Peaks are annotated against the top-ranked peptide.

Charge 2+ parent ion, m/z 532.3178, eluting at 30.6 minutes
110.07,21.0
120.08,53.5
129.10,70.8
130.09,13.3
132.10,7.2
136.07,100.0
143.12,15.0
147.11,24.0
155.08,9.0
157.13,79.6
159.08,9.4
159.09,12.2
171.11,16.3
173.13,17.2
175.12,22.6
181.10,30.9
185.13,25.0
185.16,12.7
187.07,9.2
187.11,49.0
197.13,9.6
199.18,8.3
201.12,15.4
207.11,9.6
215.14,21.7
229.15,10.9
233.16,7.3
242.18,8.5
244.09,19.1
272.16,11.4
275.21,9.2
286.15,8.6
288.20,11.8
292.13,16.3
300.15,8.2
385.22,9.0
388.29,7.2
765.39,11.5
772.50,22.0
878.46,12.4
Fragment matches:
| m/z | ion |
|---|---|
| 147.11 | y(1) +K |
| 275.21 | y(2) +K |
| 388.29 | y(3) +L |
| 772.50 | y(6) +WVV |
| 292.13 | b(2) +YQ |
| 129.10 | y(1)-H2O |
| 130.09 | y(1)-NH3 |
| 385.22 | internal-WVV |
| 136.07 | imm. Y |
| 159.09 | imm. W |
Proposed sequence: YQWVVLKK
ID confidence: 65%
Other possibilities: none found

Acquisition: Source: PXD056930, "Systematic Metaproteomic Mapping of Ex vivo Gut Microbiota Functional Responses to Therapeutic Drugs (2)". Sample conditions: organism: human gut metagenome; material: feces (ex vivo cultured gut microbiota). The proteins were cleaved with trypsin. Run on Orbitrap Exploris 480, fragmented with HCD.